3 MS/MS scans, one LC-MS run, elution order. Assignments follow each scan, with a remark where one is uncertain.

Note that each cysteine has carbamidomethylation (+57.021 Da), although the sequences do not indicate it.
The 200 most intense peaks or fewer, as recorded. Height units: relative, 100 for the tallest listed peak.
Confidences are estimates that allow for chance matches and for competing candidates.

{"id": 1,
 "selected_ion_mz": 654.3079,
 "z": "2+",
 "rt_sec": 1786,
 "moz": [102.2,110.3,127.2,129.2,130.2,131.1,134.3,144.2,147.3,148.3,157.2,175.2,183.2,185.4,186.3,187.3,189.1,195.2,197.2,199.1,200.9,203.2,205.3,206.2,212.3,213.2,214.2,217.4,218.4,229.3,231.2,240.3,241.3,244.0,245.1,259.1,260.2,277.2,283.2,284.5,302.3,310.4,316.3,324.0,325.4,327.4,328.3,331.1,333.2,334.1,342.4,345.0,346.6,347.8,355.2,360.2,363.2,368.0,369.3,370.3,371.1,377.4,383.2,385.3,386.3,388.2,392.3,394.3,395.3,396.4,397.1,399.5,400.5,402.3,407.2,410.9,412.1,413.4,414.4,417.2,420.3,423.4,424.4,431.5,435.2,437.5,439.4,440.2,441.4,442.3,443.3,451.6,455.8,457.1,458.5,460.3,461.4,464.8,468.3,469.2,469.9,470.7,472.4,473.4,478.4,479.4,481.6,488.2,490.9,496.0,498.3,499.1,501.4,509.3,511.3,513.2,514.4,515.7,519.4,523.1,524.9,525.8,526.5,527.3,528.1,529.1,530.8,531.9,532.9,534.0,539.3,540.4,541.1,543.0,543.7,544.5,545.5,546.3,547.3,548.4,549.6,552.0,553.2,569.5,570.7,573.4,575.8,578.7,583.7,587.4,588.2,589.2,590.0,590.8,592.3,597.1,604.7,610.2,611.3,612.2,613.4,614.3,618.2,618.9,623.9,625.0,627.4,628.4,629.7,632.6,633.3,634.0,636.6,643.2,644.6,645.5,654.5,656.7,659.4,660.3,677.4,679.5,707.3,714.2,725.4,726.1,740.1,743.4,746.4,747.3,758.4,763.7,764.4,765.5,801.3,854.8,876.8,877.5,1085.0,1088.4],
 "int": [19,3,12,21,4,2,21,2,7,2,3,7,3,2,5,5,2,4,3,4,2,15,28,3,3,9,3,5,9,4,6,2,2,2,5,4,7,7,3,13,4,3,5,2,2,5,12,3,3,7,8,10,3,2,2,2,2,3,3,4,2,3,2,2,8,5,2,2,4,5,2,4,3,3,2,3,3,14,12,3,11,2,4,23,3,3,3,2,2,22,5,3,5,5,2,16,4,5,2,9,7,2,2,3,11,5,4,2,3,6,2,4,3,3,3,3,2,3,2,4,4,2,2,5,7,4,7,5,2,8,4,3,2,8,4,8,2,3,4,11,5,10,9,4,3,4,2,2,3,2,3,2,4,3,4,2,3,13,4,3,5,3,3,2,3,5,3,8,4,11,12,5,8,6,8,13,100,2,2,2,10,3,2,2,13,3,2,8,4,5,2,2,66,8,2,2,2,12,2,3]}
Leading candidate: SDGK[Carbamyl]ISEQSDAK (0.90)
What each peak is:
y1-H2O 129.2
a2 175.2
b2 203.2
b3 260.2
y3 333.2
y4 420.3
b5-NH3 527.3
y10-H2O^2 or b5 544.5
y5 548.4
y5 isotope 549.6
parent-H2O^2 645.5
y6-H2O 659.4
y6 677.4
b7-NH3 743.4
y7-H2O 746.4
y7 764.4
y7 isotope 765.5
y8 877.5

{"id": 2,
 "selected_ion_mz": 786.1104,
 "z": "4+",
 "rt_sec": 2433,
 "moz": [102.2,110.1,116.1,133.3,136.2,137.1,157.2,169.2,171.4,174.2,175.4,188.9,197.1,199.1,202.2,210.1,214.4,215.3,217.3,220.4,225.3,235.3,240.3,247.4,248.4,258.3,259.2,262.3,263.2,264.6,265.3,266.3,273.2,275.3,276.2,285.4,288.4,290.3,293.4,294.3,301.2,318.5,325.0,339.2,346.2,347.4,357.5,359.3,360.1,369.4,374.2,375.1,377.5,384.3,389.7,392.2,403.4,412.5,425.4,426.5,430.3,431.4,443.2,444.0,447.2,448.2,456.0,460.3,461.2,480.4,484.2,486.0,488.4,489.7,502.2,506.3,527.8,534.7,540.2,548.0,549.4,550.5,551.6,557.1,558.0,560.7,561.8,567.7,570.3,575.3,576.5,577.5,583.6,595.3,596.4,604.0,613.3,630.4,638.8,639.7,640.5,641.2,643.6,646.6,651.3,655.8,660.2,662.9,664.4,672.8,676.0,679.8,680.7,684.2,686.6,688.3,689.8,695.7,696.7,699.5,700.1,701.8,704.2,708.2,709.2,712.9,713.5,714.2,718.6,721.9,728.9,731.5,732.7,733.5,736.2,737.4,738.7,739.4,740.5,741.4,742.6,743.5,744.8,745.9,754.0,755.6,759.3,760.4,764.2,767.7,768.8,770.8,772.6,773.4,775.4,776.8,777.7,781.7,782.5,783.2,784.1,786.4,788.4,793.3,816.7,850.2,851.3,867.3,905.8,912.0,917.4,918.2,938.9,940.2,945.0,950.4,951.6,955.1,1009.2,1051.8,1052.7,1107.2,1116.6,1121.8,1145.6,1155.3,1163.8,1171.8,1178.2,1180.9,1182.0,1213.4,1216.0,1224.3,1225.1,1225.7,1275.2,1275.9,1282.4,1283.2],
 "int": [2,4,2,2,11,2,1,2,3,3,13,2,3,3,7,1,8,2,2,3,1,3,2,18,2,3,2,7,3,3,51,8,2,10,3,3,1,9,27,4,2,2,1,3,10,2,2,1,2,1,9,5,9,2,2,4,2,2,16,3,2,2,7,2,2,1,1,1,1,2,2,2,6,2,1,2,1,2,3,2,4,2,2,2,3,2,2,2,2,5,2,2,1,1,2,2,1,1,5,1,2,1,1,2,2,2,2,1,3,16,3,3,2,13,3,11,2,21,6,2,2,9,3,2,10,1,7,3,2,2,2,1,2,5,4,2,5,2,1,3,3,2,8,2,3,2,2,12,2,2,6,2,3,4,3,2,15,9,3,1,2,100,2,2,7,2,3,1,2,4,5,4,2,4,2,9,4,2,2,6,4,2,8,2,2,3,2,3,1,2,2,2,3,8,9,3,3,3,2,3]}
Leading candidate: EYVNSTSEESHDEDEIRPVQQQ[Deamidated]DLHR (0.25); EYVNSTSEESHDEDEIRPVQQ[Deamidated]QDLHR (0.20); EYVNSTSEESHDEDEIRPVQQQDLHR picked at isotope +1 (0.20); EYVNSTSEESHDEDEIRPVQ[Deamidated]QQDLHR (0.20)
What each peak is, taking the likeliest candidate:
imm. H 110.1
imm. Y 136.2
y1 175.4
a2 265.3
b2-H2O 275.3
b2 293.4
b3 392.2
y3 425.4
y3 isotope 426.5
b4-H2O 488.4
b5-H2O 575.3
y16^3 672.8
y18^2 1116.6
y9 1121.8
y20^2 1225.1

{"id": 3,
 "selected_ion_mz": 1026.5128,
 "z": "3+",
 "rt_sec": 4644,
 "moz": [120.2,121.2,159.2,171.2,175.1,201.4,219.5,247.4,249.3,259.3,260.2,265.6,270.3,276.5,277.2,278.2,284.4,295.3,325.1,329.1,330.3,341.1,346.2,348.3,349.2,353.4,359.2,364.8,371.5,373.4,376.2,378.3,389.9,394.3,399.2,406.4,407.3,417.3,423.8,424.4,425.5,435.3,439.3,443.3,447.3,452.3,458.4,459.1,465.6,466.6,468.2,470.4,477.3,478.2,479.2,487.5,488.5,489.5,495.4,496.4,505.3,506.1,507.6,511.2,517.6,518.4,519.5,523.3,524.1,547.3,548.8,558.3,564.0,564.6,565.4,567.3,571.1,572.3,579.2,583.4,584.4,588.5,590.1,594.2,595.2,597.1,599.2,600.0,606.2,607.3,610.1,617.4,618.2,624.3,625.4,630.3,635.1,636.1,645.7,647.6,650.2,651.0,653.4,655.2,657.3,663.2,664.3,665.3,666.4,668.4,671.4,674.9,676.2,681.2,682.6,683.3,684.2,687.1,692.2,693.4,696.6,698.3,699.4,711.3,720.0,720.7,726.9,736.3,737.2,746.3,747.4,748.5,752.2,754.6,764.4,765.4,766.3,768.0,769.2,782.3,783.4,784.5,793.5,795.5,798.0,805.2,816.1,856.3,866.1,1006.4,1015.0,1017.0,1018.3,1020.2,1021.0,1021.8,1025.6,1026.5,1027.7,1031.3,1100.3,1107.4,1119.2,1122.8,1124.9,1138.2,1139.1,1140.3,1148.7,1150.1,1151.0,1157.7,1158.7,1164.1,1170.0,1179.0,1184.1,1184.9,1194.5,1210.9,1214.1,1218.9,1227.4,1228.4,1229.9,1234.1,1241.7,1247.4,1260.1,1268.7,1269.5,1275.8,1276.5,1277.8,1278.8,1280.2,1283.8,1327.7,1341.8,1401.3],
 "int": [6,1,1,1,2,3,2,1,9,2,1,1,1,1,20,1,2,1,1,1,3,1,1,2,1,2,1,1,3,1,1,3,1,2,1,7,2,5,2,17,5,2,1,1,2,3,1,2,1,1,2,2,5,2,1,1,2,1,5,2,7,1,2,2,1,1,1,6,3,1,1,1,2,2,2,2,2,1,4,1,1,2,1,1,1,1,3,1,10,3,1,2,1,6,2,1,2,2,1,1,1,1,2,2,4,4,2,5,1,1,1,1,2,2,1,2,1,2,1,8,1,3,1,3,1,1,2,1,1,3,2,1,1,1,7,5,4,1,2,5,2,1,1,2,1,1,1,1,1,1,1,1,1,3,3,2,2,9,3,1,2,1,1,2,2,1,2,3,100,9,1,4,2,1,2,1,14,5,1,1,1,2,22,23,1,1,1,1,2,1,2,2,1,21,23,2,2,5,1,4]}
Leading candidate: EFFVTSAPWSVIDQQAIHPELN[Deamidated]GATYR (0.60); EFFVTSAPWSVIDQ[Deamidated]QAIHPELNGATYR (0.15); EFFVTSAPWSVIDQQ[Deamidated]AIHPELNGATYR (0.15)
What each peak is, taking the likeliest candidate:
imm. F 120.2
a2 249.3
b2 277.2
b3 424.4
b3 isotope 425.5
b4-H2O 505.3
b4-H2O isotope 506.1
b4 523.3
b5-H2O 606.2
b5-H2O isotope 607.3
b5 624.3
b5 isotope 625.4
y6-NH3 665.3
y6-NH3 isotope 666.4
b6-H2O 693.4
b6 711.3
b7-H2O 764.4
b7-H2O isotope 765.4
b7 782.3
b7 isotope 783.4
y20^2 1148.7
y21^2 1184.1
y22^2 1227.4
y23^2 1277.8
y24^2 1327.7
y25^2 1401.3

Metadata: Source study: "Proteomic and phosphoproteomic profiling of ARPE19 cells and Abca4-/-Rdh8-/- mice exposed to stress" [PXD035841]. The study's record names Homo sapiens and Mus musculus. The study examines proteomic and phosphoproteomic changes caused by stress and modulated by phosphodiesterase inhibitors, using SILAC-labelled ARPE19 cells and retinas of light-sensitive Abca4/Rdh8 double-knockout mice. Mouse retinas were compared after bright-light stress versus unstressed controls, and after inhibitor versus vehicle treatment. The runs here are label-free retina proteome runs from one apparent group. Digestion was done with trypsin. Spectra from Orbitrap Fusion Lumos, fragmentation method HCD. Expect fragment mass errors of up to 0.5 m/z.